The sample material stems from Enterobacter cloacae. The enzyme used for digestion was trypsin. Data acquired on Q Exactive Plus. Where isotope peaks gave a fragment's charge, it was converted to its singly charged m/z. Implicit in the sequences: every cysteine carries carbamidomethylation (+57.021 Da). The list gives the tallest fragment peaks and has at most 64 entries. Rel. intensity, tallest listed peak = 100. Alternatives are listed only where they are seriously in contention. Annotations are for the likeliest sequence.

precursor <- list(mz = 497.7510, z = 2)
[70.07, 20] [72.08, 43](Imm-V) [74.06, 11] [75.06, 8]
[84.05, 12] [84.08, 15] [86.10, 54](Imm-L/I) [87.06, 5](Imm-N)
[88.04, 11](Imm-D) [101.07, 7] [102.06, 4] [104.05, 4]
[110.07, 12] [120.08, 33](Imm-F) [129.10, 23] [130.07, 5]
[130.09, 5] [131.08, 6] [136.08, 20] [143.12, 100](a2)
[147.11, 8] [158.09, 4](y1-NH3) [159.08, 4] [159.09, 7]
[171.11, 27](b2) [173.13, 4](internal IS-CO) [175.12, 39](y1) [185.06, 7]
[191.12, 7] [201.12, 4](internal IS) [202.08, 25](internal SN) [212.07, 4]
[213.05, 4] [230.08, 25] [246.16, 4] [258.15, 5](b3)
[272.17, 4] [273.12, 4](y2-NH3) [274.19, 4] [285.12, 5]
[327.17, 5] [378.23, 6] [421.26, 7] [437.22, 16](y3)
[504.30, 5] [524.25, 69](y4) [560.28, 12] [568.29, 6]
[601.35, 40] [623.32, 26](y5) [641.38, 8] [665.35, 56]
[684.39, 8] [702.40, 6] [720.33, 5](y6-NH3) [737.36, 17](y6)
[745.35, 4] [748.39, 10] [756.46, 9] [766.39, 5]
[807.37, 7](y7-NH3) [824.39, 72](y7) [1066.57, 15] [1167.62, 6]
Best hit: GISNVSFDR
Confidence: confident
Mods: none | Chemical formula: C42H67N13O15 | Theoretical neutral mass: 993.4880 Da | Error: -0.5 ppm | Intensity explained: 56% | Bond coverage: 6 of 8 | Species: Enterobacter cloacae | Residues the ladder does not order: G1-I2, F7-D8